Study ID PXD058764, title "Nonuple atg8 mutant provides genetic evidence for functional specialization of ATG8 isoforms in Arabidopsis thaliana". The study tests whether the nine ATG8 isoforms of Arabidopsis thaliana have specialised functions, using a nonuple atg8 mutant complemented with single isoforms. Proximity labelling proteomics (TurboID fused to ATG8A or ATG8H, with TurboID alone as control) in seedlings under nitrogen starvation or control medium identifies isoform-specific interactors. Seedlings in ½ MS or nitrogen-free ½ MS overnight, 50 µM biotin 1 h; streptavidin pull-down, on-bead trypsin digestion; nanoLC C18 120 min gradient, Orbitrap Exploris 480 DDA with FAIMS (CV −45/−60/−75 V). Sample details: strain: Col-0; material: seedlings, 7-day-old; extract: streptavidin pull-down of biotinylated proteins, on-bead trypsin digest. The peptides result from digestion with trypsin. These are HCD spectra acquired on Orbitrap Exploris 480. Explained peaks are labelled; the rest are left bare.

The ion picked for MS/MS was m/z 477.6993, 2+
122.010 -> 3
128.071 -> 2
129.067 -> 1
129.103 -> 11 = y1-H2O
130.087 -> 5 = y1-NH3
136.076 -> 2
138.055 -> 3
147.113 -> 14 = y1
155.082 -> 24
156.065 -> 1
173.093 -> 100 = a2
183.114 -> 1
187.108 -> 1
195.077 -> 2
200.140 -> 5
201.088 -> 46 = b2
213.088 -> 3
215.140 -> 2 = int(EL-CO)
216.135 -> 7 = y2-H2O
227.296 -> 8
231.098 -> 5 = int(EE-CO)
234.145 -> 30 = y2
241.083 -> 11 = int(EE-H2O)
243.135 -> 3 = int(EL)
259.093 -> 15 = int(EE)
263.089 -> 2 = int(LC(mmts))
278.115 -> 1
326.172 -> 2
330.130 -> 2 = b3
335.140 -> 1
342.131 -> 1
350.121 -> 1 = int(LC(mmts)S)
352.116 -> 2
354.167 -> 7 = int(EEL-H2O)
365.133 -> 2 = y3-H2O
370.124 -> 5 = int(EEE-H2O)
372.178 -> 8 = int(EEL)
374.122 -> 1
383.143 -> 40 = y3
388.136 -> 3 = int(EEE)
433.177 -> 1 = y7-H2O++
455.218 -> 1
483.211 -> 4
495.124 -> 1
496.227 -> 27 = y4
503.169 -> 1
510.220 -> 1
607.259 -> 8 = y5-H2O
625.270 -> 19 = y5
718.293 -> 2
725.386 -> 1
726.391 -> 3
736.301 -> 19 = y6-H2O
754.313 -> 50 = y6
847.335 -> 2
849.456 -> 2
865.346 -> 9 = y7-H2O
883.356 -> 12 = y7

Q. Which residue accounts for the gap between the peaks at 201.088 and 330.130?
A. Observed 129.042, residue mass 129.043, matched to glutamate (E).

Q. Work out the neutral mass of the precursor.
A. Mass (neutral) 953.384 Da, computed as (m/z − 1.00728) × 2.

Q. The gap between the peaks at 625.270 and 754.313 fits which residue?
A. The separation is 129.043, consistent with glutamate (E) at residue mass 129.043.

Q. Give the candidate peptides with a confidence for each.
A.
- AEEELC(mmts)SK | 0.99